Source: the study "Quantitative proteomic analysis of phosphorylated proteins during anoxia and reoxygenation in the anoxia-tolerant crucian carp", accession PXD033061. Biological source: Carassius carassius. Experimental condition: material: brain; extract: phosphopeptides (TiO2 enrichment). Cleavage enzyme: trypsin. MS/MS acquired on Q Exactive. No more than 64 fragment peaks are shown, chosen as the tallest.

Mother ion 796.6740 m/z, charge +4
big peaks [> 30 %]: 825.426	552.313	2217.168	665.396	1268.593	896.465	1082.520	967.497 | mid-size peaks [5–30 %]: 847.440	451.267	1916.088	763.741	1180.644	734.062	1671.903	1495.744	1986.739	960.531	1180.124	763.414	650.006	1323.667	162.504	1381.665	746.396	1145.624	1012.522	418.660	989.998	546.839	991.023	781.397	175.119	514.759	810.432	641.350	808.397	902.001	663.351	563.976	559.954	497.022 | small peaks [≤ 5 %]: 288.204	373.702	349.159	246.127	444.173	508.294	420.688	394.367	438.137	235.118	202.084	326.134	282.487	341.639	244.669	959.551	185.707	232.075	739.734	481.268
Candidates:
  NSKPVHTTILNPHIHLIGEDAAC(+57.02)ITYIR | 0.75
  another sequence or form | 0.25
Neutral mass: 3182.667 Da
Fragment ions: [(825.426, "y_6"), (552.313, "y_4"), (2217.168, "b_20"), (665.396, "y_5"), (1268.593, "y_11"), (896.465, "y_7"), (1082.520, "y_9"), (967.497, "y_8"), (847.440, "b_8-H2O"), (451.267, "y_3"), (1916.088, "b_17"), (1671.903, "b_15-H2O"), (960.531, "b_9-H2O"), (1180.124, "b_22++"), (763.414, "b_21+++"), (1381.665, "y_12"), (746.396, "b_7-H2O"), (989.998, "y_17++"), (175.119, "y_1"), (808.397, "y_6-NH3"), (902.001, "b_16++"), (663.351, "b_6"), (563.976, "b_15+++"), (288.204, "y_2"), (373.702, "b_7-H2O++"), (349.159, "int NPH"), (508.294, "b_5-H2O"), (235.118, "int PH"), (202.084, "b_2"), (232.075, "int AC(+57.02)"), (739.734, "b_20+++")]